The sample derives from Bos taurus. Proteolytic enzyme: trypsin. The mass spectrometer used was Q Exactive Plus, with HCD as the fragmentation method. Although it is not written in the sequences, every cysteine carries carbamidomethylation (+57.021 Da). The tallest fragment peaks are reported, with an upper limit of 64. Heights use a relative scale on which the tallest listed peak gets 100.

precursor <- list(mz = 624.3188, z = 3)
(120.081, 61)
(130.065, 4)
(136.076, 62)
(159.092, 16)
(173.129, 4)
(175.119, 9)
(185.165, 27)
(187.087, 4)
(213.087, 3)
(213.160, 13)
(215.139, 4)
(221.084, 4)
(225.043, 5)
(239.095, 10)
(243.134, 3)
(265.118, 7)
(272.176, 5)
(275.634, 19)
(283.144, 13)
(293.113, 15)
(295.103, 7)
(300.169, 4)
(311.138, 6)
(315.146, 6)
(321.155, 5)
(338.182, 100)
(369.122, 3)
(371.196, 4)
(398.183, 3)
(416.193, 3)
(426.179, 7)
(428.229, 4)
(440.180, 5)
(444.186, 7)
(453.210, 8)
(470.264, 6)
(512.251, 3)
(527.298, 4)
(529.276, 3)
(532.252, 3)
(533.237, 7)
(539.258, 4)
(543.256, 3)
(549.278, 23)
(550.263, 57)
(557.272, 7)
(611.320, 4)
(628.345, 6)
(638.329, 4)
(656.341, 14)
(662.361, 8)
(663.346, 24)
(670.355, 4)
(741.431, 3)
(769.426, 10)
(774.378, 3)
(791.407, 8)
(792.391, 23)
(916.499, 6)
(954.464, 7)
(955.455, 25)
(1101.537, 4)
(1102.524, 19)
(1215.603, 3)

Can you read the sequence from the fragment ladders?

The precursor has m/z 624.3188 and charge 3+, which gives a neutral mass of 1869.935 Da.

y ladder, starting at 19.018 for water plus a proton, read from the C-terminus:
y1 175.119: +156.101 = R
y2 338.182: +163.063 = Y
y3 453.210: +115.028 = a gap consistent with D
y4 550.263: +97.053 = P
y5 663.346: +113.083 = L/I
y6 792.391: +129.045 = E
y7 955.455: +163.064 = Y
y8 1102.524: +147.069 = F
y9 1215.603: +113.079 = L/I
Delta mass, final y ion to intact peptide (MH+): 655.34 = a stretch that the mass alone does not identify

b series, read from the N-terminus, starting from a proton (1.007):
b2 213.160: +212.153 = a gap that could be L/I + V
b? 470.264: +257.104 = a gap that could be A + W, or E + Q
b? 656.341: +186.077 = W
b? 769.426: +113.085 = L/I
b? 916.499: +147.073 = F

Sequence with mass gaps: {212.153}{257.104}WLFYELP{115.028}YR. L stands for leucine or isoleucine, which have the same mass.

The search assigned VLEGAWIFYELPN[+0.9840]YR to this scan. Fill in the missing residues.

212.153 = VL (calculated 212.152)
257.104 = EGA (calculated 257.101)
115.028 = N[+0.9840] (calculated 115.027)
Its calculated mass is 1869.930 Da, and the precursor gives 1869.935.

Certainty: confident
Annotated peaks:
120.08: F immonium
136.08: Y immonium
159.09: W immonium
175.12: y1
185.17: a2
213.09: PN[+0.9840] internal
213.16: b2
215.14: LE-28 internal
243.13: LE internal
265.12: YE-28 internal
272.18: WI-28 internal
275.63: y4(2+)
283.14: FY-28 internal
293.11: YE internal
300.17: WI internal
311.14: FY internal
315.15: GAW internal
321.16: y2-17
338.18: y2
371.20: LEGA internal
428.23: GAWI internal
440.18: FYE internal
444.19: EGAW internal
453.21: y3
470.26: b5
532.25: y4-18
533.24: y4-17
543.26: y8-17(2+)
550.26: y4
628.35: a6
638.33: b6-18
656.34: b6
663.35: y5
741.43: a7
769.43: b7
774.38: y6-18
792.39: y6
916.50: b8
955.46: y7
1102.52: y8
1215.60: y9